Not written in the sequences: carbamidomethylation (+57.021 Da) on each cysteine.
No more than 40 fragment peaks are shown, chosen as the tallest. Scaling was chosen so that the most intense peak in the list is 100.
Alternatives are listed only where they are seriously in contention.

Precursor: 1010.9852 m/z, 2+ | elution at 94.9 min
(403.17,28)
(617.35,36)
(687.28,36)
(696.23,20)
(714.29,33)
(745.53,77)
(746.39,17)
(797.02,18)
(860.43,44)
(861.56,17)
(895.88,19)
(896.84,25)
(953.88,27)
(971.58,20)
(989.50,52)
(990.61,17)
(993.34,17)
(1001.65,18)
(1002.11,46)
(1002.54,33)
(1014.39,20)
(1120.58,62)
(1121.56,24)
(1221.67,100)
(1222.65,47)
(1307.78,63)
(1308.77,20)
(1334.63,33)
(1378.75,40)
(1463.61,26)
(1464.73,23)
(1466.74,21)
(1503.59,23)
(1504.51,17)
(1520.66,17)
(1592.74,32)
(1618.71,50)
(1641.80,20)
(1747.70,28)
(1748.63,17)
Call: DISLEELTMEDKVDEVR
Assignment confidence: confident
Modifications: none
Chemical formula: C84H141N21O34S
Theoretical neutral mass: 2019.9671 Da
Mass error: -5.5 ppm
Backbone bonds with an ion: 14 of 16
From protein: Cation/H+ exchanger transmembrane domain-containing protein (AB1Y20_016835, A0AB34ID18)
Position in protein: 624-640
Matched peaks: y(3) 403.17, y(5) 617.35, y(6) 745.53, y(7) 860.43, y(8) 989.50, y(9) 1120.58, y(10) 1221.67, y(11) 1334.63, y(12) 1463.61, y(13) 1592.74, y(13)++ 797.02, y(15)++ 896.84, y(16)++ 953.88, b(6) 687.28, b(13) 1503.59, b(14) 1618.71, b(15) 1747.70, b(9)-H2O 1014.39, p-H2O++ 1002.11, y(6) iso1 746.39, y(7) iso1 861.56, y(8) iso1 990.61, y(9) iso1 1121.56, y(10) iso1 1222.65, y(12) iso1 1464.73, b(13) iso1 1504.51, b(15) iso1 1748.63

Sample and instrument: The sample comes from Prymnesium parvum. The sample: strain: 12B1; material: lyophilized cell pellet; extract: tryptic peptides (urea/SDS lysate). The peptides result from digestion with trypsin. Instrument used: Orbitrap Fusion. Fragmentation used: CID. Fragment tolerance: 0.5 m/z.